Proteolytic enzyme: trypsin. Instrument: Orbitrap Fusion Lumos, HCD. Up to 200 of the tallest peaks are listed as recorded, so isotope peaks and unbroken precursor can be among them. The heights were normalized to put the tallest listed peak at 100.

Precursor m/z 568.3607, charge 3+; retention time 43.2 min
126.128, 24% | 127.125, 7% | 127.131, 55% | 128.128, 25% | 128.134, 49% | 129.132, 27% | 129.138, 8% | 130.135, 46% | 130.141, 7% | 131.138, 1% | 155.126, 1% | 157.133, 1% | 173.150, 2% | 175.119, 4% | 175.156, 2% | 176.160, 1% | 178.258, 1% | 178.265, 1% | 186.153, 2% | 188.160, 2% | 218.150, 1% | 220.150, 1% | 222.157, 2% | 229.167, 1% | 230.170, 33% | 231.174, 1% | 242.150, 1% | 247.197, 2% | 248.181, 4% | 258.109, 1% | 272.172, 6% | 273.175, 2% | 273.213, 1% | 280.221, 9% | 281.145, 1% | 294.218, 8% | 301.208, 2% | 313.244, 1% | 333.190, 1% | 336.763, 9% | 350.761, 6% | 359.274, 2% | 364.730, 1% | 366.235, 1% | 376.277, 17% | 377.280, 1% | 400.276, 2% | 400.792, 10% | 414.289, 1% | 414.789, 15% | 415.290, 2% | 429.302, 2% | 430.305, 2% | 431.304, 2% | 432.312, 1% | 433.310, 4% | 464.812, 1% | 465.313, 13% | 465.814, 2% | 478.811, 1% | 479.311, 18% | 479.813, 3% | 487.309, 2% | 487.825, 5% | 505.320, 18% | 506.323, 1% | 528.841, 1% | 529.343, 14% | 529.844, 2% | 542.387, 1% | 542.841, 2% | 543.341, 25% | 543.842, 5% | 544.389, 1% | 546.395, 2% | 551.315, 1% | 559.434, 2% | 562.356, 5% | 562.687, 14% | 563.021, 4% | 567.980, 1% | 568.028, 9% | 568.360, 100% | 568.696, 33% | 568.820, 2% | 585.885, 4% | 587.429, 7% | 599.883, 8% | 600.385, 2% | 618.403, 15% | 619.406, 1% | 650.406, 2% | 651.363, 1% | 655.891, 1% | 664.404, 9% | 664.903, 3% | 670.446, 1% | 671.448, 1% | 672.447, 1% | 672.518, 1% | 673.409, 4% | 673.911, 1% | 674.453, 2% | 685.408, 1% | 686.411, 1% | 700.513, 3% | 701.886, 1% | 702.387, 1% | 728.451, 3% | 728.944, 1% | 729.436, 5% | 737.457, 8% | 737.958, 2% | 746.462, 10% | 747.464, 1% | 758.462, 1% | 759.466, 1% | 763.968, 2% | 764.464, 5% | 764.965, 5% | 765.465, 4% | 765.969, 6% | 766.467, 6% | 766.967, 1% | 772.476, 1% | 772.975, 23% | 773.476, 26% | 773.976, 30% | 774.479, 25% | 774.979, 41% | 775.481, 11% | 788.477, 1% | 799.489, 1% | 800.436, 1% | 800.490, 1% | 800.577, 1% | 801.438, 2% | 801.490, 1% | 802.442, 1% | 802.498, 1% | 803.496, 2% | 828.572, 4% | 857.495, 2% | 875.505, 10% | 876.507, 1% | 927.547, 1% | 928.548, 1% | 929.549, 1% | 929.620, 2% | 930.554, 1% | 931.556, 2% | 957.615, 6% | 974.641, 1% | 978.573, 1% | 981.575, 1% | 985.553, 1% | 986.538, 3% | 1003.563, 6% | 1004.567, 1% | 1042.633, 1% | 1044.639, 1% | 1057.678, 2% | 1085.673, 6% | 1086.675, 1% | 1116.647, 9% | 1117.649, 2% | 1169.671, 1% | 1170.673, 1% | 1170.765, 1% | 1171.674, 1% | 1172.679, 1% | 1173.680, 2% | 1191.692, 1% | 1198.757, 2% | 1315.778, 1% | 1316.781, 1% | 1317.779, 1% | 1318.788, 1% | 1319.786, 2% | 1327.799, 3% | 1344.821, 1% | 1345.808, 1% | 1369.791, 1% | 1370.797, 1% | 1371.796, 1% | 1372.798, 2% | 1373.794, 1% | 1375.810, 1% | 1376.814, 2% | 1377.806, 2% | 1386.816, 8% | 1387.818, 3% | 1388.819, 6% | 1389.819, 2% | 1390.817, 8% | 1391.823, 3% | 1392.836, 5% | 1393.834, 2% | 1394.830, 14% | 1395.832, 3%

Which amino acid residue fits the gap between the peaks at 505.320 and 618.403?
Measured gap 113.083 versus residue mass 113.084: a match to leucine or isoleucine (L/I).

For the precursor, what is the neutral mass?
The m/z less the proton mass (1.00728), all multiplied by 3, is 1702.060 Da.

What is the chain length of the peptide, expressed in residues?
Length: 8 residues.

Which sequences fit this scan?
[+229.1629]-K[+229.1629]LQEQLEK[+229.1629] (0.99)

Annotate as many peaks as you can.
p+++ (568.360), reporter (127.131), reporter (128.134), reporter (130.135), whole tag (230.170), p+++ 13C (568.696), reporter (129.132), b5++ (543.341), reporter (128.128), reporter (126.128), b4++ (479.311), y2 (505.320), y1 (376.277), y3 (618.403), b3++ (414.789), p-NH3+++ (562.687), y5 (875.505), y4 (746.462), y7 (1116.647), b7++ (664.404), b1++ (294.218), reporter (129.138), b6++ (599.883), reporter (127.125), b1 (587.429), reporter (130.141), b2++ (350.761), b5 (1085.673), y6 (1003.563), b4 (957.615), y4-NH3 (729.436), b5++ 13C (543.842), p-H2O+++ (562.356), p-NH3+++ 13C (563.021), b3 (828.572), b7++ 13C (664.903), y4-H2O (728.451), y6-NH3 (986.538), b4++ 13C (479.813), b2 (700.513), b7 (1327.799), y2-H2O (487.309), b3++ 13C (415.290), a4 (929.620), b6 (1198.757), y5-H2O (857.495), b6++ 13C (600.385), a5 (1057.678), y7 13C (1117.649), a1 (559.434), y4 13C (747.464), y3 13C (619.406), whole tag 13C (231.174), y2 13C (506.323), b7-NH3++ (655.891), reporter (131.138), y5 13C (876.507), y1 13C (377.280), y6 13C (1004.567), a3 (800.577), b5 13C (1086.675), a2 (672.518), a6 (1170.765), y6-H2O (985.553), y4-H2O++ (364.730)

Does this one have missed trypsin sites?
Number missed: 1, directly after K1.

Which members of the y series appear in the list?
y1, y2, y3, y4, y5, y6 and y7.

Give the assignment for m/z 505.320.
m/z: 505.320 | Ion: y2 | Description: the last 2 residues (EK), charge 1+